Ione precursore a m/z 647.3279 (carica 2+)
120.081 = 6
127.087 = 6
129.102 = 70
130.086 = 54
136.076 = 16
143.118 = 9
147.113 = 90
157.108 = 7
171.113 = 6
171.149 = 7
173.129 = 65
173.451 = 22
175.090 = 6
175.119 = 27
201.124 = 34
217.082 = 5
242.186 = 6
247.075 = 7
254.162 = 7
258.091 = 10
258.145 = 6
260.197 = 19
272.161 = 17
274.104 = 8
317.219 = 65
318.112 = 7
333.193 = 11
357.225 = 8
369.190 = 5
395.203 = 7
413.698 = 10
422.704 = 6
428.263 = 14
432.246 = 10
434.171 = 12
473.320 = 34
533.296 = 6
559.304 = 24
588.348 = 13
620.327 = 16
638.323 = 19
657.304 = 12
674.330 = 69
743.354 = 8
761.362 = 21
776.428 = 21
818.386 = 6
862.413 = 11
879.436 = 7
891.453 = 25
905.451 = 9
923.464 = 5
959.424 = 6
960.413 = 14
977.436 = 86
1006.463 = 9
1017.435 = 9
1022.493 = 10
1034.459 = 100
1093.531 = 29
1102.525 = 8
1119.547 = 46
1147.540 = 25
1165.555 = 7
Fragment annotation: 157.108 y1-H2O, 173.129 a2, 175.119 y1, 201.124 b2, 272.161 b3, 274.104 int. TDG, 318.112 int. AMD, 473.320 y4, 588.348 y5, 638.323 parent-H2O^2, 776.428 y7, 891.453 y8, 1022.493 y9, 1093.531 y10
Peptide candidates:
1. TVAMDSTDGLKR	99%
Modified residues: none
Formula: C52H92N16O20S
Mass error: +1.4 ppm
Matched intensity: 24%
Bond coverage: 7 of 11
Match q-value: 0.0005
Protein's organism: Fusobacterium nucleatum
Order taken from the database: T1-V2, S6-T7, G9-K11

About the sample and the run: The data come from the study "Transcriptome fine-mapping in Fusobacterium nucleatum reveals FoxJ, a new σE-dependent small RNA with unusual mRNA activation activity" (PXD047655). Sampled organism(s): Fusobacterium nucleatum subsp. nucleatum ATCC 23726. Conditions of this sample: strain: ATCC 23726; material: cells; genome: NZ_CP028109.1. The proteins had been digested by trypsin. Spectra were acquired by HCD fragmentation; the instrument was Orbitrap Fusion.